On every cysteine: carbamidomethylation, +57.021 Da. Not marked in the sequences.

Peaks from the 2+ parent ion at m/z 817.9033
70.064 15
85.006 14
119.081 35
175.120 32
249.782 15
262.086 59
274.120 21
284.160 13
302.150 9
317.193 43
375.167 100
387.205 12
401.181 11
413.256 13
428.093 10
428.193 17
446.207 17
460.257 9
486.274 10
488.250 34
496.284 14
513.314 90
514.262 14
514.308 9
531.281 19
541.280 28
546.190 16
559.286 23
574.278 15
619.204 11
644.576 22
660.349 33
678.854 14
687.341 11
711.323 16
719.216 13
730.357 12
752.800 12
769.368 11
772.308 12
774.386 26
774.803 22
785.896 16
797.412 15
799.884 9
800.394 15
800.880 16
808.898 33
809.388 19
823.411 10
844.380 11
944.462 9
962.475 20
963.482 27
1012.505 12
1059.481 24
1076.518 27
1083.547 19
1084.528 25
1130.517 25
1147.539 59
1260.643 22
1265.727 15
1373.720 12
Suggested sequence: TCLIANTSNM[Oxidation]PVAAR
Estimated confidence: 99%
Alternative assignments: none found
Calculated monoisotopic mass: 1633.7916 Da; Precursor mass error: +0.3 ppm; Cleavages seen: 10 of 14; From protein: A-type ATP synthase subunit A (atpA, I3R1D1); Taxon: Haloferax mediterranei; Neutral mass: 1633.792 Da
Explained peaks: b3 (375.17); y5 (513.31); y11 (1147.54); b2 (262.09); y3 (317.19); b4 (488.25); precursor-H2O++ (808.90); y6 (660.35); y1 (175.12); b5-H2O (541.28); y10 (1076.52); b7 (774.39); y11-NH3 (1130.52); y10-NH3 (1059.48); b5 (559.29); y12 (1260.64); internal CL (274.12); y9 (962.48); y11-CH4SO (1083.55); precursor-NH3++ (809.39); imm. P (70.06); y11++ (574.28); y13-NH3++ (678.85); y5-NH3 (496.28); y13 (1373.72); internal CLI (387.21); b8-NH3 (844.38); y9-H2O (944.46); a4 (460.26)

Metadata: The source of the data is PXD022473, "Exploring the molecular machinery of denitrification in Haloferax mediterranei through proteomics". The sample was sourced from Haloferax mediterranei ATCC 33500. Conditions of this sample: strain: R-4 (ATCC 33500); material: membrane fraction (detergent micelles); genotype: wild type; treatment: anaerobic with 50 mM nitrate (denitrifying); time: 6 days anaerobic incubation; medium: 20% salt water with 0.5% yeast extract; extract: Triton X-100 solubilised membrane proteins; method: reversed-phase peptide LC, positive ESI QTOF, Auto MS/MS. The digesting enzyme was trypsin. Ion dissociation was performed by CID.